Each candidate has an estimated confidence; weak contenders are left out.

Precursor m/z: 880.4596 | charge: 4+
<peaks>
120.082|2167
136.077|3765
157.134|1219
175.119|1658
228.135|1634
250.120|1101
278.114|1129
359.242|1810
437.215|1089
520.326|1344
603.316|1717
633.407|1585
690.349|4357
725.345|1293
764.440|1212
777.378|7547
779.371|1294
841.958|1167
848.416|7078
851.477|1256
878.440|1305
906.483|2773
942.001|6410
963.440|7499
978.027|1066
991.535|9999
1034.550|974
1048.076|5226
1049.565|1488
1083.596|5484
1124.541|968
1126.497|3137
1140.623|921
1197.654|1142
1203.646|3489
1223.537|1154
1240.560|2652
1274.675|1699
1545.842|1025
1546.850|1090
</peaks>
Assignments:
* 136.077 = immonium Y
* 175.119 = y1
* 228.135 = IN internal
* 250.120 = NY-CO internal
* 278.114 = NY internal
* 359.242 = y3
* 437.215 = HEAV internal
* 520.326 = b5
* 603.316 = y5
* 633.407 = b6
* 690.349 = y6
* 777.378 = y7
* 841.958 = b16(2+)
* 848.416 = y8
* 851.477 = b8
* 906.483 = b17(2+)
* 942.001 = b18(2+)
* 963.440 = y9
* 991.535 = b19(2+)
* 1048.076 = b20(2+)
* 1083.596 = b21(2+)
* 1126.497 = y10
* 1223.537 = y11-NH3
* 1240.560 = y11
* 1545.842 = b15
* 1546.850 = b15 13C
Suggested sequence: ILGVHIMSPNAGELIHEAVLAINYDASSEDIAR (more likely than not); else ILGVHIM[+15.9949]APNAGELIHEAVLAINYDASSEDIAR (less likely)
Measured neutral mass: 3517.809 Da

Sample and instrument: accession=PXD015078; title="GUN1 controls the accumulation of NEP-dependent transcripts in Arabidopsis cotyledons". The sample was taken from Arabidopsis thaliana. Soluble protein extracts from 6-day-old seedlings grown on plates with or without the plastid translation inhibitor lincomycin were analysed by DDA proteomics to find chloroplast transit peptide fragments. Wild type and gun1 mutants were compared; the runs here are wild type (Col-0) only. Cleavage enzyme: trypsin. Measurements were performed with Q Exactive as the instrument.